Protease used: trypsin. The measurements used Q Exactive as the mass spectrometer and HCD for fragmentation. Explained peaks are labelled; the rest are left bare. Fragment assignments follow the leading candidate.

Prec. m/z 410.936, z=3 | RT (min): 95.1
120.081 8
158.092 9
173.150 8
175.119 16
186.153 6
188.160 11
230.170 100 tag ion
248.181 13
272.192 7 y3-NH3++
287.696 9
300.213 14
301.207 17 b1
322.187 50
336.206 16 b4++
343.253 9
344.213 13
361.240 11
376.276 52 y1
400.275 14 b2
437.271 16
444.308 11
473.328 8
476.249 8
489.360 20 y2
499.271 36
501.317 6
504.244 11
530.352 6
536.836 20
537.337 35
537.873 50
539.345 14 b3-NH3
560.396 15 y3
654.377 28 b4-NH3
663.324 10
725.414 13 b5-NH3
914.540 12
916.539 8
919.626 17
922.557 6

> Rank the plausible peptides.
(+229.16)-AVRDALK(+229.16) - confident, 98%